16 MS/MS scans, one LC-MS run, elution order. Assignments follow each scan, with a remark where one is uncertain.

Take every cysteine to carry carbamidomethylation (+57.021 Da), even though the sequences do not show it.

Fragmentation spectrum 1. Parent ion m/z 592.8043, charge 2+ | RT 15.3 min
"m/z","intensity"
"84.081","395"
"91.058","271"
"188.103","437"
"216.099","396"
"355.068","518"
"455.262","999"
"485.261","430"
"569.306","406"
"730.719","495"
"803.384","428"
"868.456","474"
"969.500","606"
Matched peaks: [(455.262, "y5"), (969.500, "y9"), (868.456, "y8"), (188.103, "a2"), (485.261, "y9^2"), (569.306, "y6"), (216.099, "b2"), (84.081, "imm. K-NH3")]
Sequence: NTTGK[GG]NPGPGK, 90%

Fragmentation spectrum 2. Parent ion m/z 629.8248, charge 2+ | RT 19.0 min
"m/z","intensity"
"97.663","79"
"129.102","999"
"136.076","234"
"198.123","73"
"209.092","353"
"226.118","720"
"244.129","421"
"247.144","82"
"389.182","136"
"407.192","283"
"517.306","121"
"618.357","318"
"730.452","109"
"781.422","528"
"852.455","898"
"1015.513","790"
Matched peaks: [(129.102, "y1-H2O"), (852.455, "y6"), (1015.513, "y7"), (226.118, "b2-H2O"), (781.422, "y5"), (244.129, "b2"), (618.357, "y4"), (407.192, "b3"), (136.076, "imm. Y"), (389.182, "b3-H2O"), (517.306, "y3")]
Sequence: DKYAYTK[GG]QK, 95%

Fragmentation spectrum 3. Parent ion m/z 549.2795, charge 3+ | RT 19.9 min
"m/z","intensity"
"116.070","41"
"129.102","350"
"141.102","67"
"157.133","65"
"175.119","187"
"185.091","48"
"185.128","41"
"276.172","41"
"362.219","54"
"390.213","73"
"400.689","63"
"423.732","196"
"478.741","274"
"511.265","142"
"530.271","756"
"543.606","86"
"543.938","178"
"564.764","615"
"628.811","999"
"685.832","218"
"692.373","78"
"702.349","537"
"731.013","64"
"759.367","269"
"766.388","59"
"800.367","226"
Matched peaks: [(564.764, "y10^2"), (478.741, "y8^2"), (759.367, "y12^2"), (800.367, "y7"), (685.832, "y11^2"), (423.732, "b6^2"), (175.119, "y1"), (543.606, "precursor-NH3^3"), (400.689, "y7^2"), (276.172, "b2")]
Sequence: KFK[GG]GDRPPCSPSR, 90% or K[GG]FKGDRPPCSPSR, 5%
The site of the modification is ambiguous.

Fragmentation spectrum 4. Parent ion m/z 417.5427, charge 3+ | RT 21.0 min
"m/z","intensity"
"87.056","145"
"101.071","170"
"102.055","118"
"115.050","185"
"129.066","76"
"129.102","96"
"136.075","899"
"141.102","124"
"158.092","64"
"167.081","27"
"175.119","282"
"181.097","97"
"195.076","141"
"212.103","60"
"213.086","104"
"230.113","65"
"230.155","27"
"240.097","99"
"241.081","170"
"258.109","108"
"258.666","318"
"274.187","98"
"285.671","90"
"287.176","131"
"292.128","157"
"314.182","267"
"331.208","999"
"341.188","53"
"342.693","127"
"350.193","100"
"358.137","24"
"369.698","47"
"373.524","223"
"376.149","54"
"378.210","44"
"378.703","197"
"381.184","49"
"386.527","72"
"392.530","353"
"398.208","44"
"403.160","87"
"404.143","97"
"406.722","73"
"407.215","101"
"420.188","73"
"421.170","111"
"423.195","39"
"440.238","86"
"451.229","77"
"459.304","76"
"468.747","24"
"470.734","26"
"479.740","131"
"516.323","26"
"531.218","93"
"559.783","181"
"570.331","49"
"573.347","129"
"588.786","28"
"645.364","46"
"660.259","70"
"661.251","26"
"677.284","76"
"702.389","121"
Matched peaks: [(331.208, "y3"), (136.075, "imm. Y"), (175.119, "y1"), (314.182, "y3-NH3"), (101.071, "a1"), (241.081, "b2-NH3"), (292.128, "internal YQ"), (287.176, "y4^2"), (573.347, "y4"), (342.693, "y5-H2O^2"), (702.389, "y5"), (102.055, "imm. E"), (421.170, "b3"), (258.109, "b2"), (407.215, "y6-NH3^2"), (240.097, "b2-H2O"), (274.187, "y2"), (404.143, "b3-NH3"), (531.218, "b4-H2O"), (403.160, "b3-H2O"), (406.722, "y6-H2O^2"), (660.259, "b5-H2O"), (230.113, "a2"), (158.092, "y1-NH3"), (661.251, "b5-NH3")]
Sequence: QEYQEK[GG]GVR, 99%

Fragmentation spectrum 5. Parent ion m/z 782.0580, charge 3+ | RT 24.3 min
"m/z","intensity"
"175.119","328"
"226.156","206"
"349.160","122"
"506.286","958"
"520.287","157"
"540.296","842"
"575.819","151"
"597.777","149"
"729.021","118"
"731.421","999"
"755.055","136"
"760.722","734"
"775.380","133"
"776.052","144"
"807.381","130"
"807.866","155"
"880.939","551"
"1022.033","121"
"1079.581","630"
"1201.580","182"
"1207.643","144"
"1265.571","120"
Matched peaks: [(731.421, "y6"), (506.286, "y4"), (540.296, "y10^2"), (760.722, "precursor-CH4SO^3"), (1079.581, "y10"), (880.939, "y19^2"), (175.119, "y1"), (226.156, "internal PK"), (1201.580, "b15-CH4SO"), (520.287, "b6-CH4SO"), (575.819, "y11^2"), (597.777, "b14^2"), (1207.643, "y12"), (776.052, "precursor-H2O^3"), (775.380, "y16^2"), (807.381, "b19^2"), (349.160, "internal PGGH"), (1022.033, "y22^2"), (1265.571, "b15")]
Sequence: M[Oxidation]PGGPKPGGGPGMGAPGGHPKPPHR, 90%

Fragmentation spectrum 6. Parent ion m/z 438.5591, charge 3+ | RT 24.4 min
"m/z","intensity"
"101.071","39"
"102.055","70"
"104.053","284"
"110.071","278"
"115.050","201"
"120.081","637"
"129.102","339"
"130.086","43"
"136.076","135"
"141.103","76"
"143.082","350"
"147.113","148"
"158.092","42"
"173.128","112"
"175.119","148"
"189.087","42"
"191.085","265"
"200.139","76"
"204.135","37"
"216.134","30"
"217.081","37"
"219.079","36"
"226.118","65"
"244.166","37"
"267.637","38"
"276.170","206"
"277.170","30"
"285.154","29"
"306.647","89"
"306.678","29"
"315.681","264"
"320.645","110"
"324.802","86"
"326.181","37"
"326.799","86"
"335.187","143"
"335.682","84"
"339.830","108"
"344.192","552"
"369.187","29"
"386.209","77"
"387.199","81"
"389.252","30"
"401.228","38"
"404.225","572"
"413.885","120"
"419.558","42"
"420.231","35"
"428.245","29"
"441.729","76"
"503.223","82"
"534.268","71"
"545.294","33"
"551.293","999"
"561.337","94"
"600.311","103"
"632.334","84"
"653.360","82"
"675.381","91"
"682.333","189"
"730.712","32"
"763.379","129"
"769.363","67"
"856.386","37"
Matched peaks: [(551.293, "y4"), (120.081, "imm. F"), (404.225, "y3"), (104.053, "imm. M"), (191.085, "internal SM-CO"), (276.170, "y2"), (682.333, "y5"), (175.119, "y1"), (763.379, "b6"), (632.334, "b5"), (387.199, "y3-NH3"), (386.209, "y3-H2O"), (534.268, "y4-NH3"), (769.363, "y6"), (158.092, "y1-NH3"), (101.071, "imm. Q"), (267.637, "y4-NH3^2"), (856.386, "y7"), (219.079, "internal SM"), (216.134, "b2")]
Sequence: KSK[GG]SSMFQTR, 95% or K[GG]SKSSMFQTR, 5%
The site of the modification is ambiguous.

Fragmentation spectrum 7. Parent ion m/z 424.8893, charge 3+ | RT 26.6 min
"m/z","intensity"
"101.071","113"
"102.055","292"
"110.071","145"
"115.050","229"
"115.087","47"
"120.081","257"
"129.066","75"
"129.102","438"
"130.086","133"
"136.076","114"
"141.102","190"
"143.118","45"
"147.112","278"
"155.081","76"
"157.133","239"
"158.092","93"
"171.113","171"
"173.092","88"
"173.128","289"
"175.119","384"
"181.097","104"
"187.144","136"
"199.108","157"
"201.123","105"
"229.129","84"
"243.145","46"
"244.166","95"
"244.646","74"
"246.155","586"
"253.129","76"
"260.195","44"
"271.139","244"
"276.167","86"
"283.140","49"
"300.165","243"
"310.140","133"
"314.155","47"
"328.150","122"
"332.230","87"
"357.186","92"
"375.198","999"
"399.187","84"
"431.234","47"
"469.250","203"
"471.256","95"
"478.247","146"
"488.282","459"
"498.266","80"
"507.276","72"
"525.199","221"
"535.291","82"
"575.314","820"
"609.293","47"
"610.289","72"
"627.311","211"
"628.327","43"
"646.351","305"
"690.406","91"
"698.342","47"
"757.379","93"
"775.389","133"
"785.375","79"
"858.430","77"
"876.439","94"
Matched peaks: [(375.198, "y3"), (575.314, "y5"), (246.155, "y2"), (488.282, "y4"), (175.119, "y1"), (646.351, "y6"), (102.055, "imm. E"), (173.128, "internal SI-CO"), (300.165, "b2"), (627.311, "b5"), (171.113, "internal PT-CO"), (199.108, "internal PT"), (478.247, "y9-H2O^2"), (775.389, "y7"), (310.140, "internal PTE-H2O"), (328.150, "internal PTE"), (201.123, "internal SI"), (181.097, "internal PT-H2O"), (471.256, "y4-NH3"), (876.439, "y8"), (158.092, "y1-NH3"), (757.379, "y7-H2O"), (357.186, "y3-H2O"), (399.187, "internal PTEA"), (229.129, "y2-NH3"), (498.266, "b4"), (785.375, "b7"), (858.430, "y8-H2O"), (244.646, "y4^2"), (610.289, "b5-NH3"), (283.140, "b2-NH3"), (698.342, "b6"), (314.155, "b5^2"), (609.293, "b5-H2O")]
Sequence: GK[GG]PTEASIEAR, 99%

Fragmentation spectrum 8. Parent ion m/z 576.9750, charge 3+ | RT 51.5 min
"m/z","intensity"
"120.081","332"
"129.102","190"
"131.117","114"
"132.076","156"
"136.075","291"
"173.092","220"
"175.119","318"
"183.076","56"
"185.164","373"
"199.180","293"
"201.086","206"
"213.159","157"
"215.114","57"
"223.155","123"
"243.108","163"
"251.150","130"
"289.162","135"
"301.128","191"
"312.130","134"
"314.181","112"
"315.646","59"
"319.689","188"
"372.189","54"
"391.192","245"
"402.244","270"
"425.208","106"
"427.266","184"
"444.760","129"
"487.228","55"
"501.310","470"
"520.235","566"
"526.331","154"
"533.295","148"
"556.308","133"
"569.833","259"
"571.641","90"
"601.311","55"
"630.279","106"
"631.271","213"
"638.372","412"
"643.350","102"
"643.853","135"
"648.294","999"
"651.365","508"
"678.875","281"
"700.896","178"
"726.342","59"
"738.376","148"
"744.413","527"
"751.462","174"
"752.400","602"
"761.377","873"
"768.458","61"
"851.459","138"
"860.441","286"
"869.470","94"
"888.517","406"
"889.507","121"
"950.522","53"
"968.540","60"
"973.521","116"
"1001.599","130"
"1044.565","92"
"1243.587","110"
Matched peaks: [(648.294, "y5"), (761.377, "y6"), (520.235, "y4"), (175.119, "y1"), (860.441, "y7"), (391.192, "y3"), (173.092, "a2"), (631.271, "y5-NH3"), (201.086, "b2"), (427.266, "internal K[GG]AL"), (526.331, "internal K[GG]ALV"), (738.376, "b6-H2O"), (851.459, "b7-H2O"), (643.853, "y10^2"), (556.308, "internal ALEK[GG]"), (973.521, "y8"), (630.279, "y5-H2O"), (869.470, "b7"), (1044.565, "y9"), (968.540, "b8"), (315.646, "y5-H2O^2"), (183.076, "b2-H2O"), (372.189, "y6-H2O^2"), (950.522, "b8-H2O")]
Sequence: EALEK[GG]ALVIQESER, 99%

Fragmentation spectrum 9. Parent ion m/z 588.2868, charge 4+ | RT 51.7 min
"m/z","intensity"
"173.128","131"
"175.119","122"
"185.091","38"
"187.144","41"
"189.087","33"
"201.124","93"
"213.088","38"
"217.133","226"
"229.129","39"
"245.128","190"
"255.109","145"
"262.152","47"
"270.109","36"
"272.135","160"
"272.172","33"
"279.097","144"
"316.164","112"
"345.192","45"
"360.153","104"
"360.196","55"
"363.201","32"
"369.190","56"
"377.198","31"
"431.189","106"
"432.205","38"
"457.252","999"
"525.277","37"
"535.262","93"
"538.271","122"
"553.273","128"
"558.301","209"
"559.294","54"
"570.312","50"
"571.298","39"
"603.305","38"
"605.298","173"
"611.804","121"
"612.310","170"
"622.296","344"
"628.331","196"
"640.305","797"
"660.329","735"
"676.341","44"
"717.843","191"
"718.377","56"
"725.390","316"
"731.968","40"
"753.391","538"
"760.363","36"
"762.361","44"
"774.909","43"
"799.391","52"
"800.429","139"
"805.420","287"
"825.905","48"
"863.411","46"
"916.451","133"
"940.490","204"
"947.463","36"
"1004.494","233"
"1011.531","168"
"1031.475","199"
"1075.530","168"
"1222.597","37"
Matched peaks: [(457.252, "y4"), (640.305, "b6"), (660.329, "y11^2"), (753.391, "b7"), (622.296, "b6-H2O"), (725.390, "a7"), (1004.494, "y8"), (217.133, "internal PF-CO"), (558.301, "y5"), (940.490, "y8-CH4SO"), (1031.475, "b9"), (628.331, "y11-CH4SO^2"), (717.843, "y12^2"), (245.128, "internal PF"), (612.310, "a6"), (1075.530, "y9"), (1011.531, "y9-CH4SO"), (272.135, "b2"), (255.109, "b2-NH3"), (279.097, "internal YD"), (800.429, "y6"), (916.451, "b8"), (173.128, "internal SI-CO"), (553.273, "b5"), (538.271, "y9^2"), (175.119, "y1"), (611.804, "y10^2"), (316.164, "internal PFA"), (431.189, "internal DPFA"), (360.153, "internal DPF"), (535.262, "b5-H2O"), (201.124, "internal SI"), (369.190, "b3"), (360.196, "y3"), (762.361, "internal PFAGM[Oxidation]K[GG]"), (229.129, "y4^2"), (213.088, "internal DP"), (185.091, "internal PS"), (1222.597, "y10"), (525.277, "a5"), (377.198, "b7^2")]
Sequence: DRPPSSIYDPFAGM[Oxidation]K[GG]TPGQR, 99%

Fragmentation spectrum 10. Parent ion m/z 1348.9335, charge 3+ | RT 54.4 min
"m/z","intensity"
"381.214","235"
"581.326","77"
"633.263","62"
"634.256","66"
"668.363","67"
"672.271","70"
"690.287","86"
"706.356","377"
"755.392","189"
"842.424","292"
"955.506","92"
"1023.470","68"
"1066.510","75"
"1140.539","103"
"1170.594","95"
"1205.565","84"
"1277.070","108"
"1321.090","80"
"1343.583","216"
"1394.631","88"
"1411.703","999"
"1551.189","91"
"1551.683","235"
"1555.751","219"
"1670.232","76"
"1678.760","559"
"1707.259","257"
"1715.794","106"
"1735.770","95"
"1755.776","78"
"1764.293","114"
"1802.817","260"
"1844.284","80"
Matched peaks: [(1411.703, "y14"), (706.356, "y14^2"), (842.424, "y8"), (1802.817, "y18"), (381.214, "y3"), (1555.751, "y16"), (755.392, "y7"), (1715.794, "y17"), (1170.594, "y11"), (955.506, "y9"), (690.287, "b8"), (581.326, "y5"), (1066.510, "y20^2"), (672.271, "b8-H2O"), (668.363, "y6"), (633.263, "b7")]
Sequence: ASLSCGGGPGTGQEFSGSEFSK[GG]SCGSPGSSQLSSSSLYAK, 90%

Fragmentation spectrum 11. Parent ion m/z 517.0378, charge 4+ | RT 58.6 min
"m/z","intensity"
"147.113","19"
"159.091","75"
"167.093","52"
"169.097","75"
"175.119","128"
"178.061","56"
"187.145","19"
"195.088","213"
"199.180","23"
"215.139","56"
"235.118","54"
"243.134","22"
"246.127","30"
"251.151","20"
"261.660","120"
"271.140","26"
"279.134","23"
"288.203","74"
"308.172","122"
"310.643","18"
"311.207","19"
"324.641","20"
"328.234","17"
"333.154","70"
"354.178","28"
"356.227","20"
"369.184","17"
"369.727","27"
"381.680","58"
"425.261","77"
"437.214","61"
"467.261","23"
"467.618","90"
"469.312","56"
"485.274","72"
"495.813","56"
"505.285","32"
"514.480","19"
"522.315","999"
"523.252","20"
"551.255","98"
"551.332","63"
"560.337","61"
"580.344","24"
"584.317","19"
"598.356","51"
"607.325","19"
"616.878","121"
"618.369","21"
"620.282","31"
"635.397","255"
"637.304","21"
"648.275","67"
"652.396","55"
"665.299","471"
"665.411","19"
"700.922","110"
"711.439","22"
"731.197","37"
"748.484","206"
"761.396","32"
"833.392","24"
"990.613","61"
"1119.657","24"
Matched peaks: [(522.315, "y4"), (665.299, "b6"), (635.397, "y5"), (195.088, "b2"), (748.484, "y6"), (175.119, "y1"), (308.172, "b3"), (616.878, "y9^2"), (261.660, "y4^2"), (700.922, "y11^2"), (551.255, "b5"), (467.618, "y11^3"), (425.261, "y3"), (169.097, "internal PA"), (288.203, "y2"), (485.274, "internal LEK[GG]"), (333.154, "b6^2"), (648.275, "b6-NH3"), (551.332, "y8-H2O^2"), (990.613, "y7"), (560.337, "y8^2"), (437.214, "b4"), (381.680, "b7^2"), (215.139, "internal LE-CO"), (469.312, "internal K[GG]LL"), (495.813, "y7^2"), (652.396, "y10^2"), (235.118, "internal PH"), (167.093, "a2"), (598.356, "internal LEK[GG]L"), (505.285, "y4-NH3"), (833.392, "b8"), (1119.657, "y8"), (467.261, "internal LEK[GG]-H2O"), (243.134, "internal LE"), (637.304, "a6"), (618.369, "y5-NH3"), (356.227, "internal K[GG]L"), (324.641, "b6-NH3^2"), (251.151, "internal HL"), (328.234, "internal K[GG]L-CO")]
Sequence: GHLENNPALEK[GG]LLPHIR, 99%

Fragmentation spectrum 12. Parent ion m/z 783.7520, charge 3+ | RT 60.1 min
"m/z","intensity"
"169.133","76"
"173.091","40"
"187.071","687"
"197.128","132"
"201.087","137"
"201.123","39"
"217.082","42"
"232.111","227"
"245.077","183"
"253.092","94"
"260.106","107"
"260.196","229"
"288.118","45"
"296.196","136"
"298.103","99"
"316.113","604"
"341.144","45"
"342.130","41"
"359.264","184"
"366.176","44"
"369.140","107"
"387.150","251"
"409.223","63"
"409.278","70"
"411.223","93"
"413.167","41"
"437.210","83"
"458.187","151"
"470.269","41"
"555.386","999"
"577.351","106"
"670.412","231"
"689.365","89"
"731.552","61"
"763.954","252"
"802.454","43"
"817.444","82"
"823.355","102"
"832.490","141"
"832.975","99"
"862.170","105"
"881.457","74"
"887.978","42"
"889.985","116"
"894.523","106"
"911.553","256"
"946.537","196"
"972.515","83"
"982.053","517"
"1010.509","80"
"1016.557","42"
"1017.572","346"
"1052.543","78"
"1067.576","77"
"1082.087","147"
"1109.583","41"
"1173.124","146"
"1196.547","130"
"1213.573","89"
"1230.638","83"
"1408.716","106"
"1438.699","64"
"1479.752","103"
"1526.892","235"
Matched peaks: [(555.386, "y5"), (187.071, "b2"), (316.113, "b3"), (982.053, "y16^2"), (1017.572, "y17^2"), (911.553, "y8"), (763.954, "y12^2"), (387.150, "b4"), (1526.892, "y12"), (670.412, "y6"), (260.196, "y2"), (946.537, "y15^2"), (359.264, "y3"), (245.077, "internal DE"), (458.187, "b5"), (1082.087, "y18^2"), (201.087, "internal EA"), (296.196, "internal PVV"), (197.128, "internal PV"), (1196.547, "b11"), (889.985, "y14^2"), (369.140, "b4-H2O"), (577.351, "y9^2"), (894.523, "y8-NH3"), (823.355, "b8"), (298.103, "b3-H2O"), (253.092, "internal DH"), (411.223, "internal DPVV"), (437.210, "internal ALDH"), (169.133, "internal PV-CO"), (409.278, "internal PVVL"), (1438.699, "b12"), (288.118, "a3"), (366.176, "internal LDH"), (217.082, "internal DE-CO"), (173.091, "internal EA-CO")]
Sequence: ADEAALDHPYLK[GG]QIDPVVLK, 99%

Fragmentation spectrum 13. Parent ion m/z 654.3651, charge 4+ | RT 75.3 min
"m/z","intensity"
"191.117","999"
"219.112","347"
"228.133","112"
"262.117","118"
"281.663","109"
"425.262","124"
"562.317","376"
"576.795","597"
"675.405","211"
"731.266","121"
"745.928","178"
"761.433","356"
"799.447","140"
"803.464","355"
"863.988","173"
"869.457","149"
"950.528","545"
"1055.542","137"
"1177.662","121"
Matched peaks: [(191.117, "a2"), (950.528, "y7"), (562.317, "y4"), (761.433, "y19^3"), (803.464, "y6"), (219.112, "b2"), (675.405, "y5"), (745.928, "y12^2"), (863.988, "y14^2"), (799.447, "y20^3"), (425.262, "y3"), (1177.662, "y9"), (262.117, "internal FN"), (228.133, "internal IN"), (281.663, "y4^2")]
Sequence: AFNSQQLVHVTVINLFQLHHLR, 90%

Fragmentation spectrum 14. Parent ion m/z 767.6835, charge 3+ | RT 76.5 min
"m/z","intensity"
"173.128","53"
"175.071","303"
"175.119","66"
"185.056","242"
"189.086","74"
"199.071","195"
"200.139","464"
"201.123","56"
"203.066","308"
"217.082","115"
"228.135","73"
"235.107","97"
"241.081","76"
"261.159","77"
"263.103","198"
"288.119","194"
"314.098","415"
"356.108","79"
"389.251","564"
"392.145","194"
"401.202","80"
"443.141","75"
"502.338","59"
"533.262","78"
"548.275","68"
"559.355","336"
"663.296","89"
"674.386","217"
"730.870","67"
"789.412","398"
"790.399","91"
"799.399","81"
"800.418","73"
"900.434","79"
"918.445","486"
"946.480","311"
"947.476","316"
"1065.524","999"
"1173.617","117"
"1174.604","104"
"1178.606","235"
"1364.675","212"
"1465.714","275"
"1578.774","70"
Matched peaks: [(1065.524, "y8"), (389.251, "y2"), (918.445, "y7"), (314.098, "b3-H2O"), (789.412, "y6"), (559.355, "y4"), (203.066, "b2"), (175.071, "a2"), (1465.714, "y12"), (185.056, "b2-H2O"), (1178.606, "y9"), (674.386, "y5"), (1364.675, "y11"), (263.103, "internal DF"), (199.071, "internal SE-H2O"), (392.145, "internal EDF"), (288.119, "internal TDA"), (217.082, "internal SE"), (235.107, "internal DF-CO"), (401.202, "internal LTDA"), (900.434, "y7-H2O"), (533.262, "y8^2"), (261.159, "internal FL"), (443.141, "b4-H2O"), (189.086, "internal SE-CO"), (1578.774, "y13"), (502.338, "y3")]
Sequence: DSEEDFLTDAIFEDDGIK[GG]K, 98%

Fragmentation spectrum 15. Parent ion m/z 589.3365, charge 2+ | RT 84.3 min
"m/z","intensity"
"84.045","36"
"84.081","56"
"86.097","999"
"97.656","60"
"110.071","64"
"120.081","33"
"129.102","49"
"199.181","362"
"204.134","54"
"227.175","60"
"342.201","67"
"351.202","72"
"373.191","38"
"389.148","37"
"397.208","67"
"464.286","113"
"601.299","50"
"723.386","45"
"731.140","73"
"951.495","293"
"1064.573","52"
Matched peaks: [(86.097, "imm. L/I"), (199.181, "a2"), (951.495, "y8"), (464.286, "y4"), (351.202, "y3"), (342.201, "b3"), (227.175, "b2"), (84.081, "imm. K-NH3"), (204.134, "y2"), (1064.573, "y9"), (129.102, "y1-H2O"), (723.386, "y6"), (373.191, "internal LCV"), (389.148, "internal DLC"), (120.081, "imm. F")]
Sequence: ILDLCVLFGK, 99%

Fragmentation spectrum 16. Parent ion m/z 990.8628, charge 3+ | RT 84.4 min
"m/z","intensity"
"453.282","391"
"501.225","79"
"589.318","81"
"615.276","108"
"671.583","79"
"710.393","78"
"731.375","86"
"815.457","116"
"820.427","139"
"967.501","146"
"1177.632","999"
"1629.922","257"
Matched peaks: [(1177.632, "y11"), (453.282, "internal PLK[GG]"), (1629.922, "y14"), (967.501, "y9"), (820.427, "y8"), (815.457, "y14^2"), (615.276, "b5"), (589.318, "y11^2"), (710.393, "y12^2")]
Sequence: IGEWELIQESGVPLK[GG]PLFGPGYTGIR, 60%

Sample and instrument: The sample material stems from Mus musculus. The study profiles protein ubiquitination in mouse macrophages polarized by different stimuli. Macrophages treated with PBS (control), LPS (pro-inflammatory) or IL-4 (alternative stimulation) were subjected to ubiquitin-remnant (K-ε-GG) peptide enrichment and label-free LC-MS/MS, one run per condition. Urea lysis, DTT reduction, iodoacetamide alkylation, trypsin digestion, C18 desalting, K-ε-GG antibody enrichment (PTMScan); nanoLC on 30 cm C18 column, Q Exactive Plus data-dependent top 10, positive mode. Experimental condition: material: macrophages; treatment: lipopolysaccharide; extract: K-ε-GG ubiquitin remnant peptide enrichment. Digestion enzyme: trypsin. How were the ions fragmented? By HCD.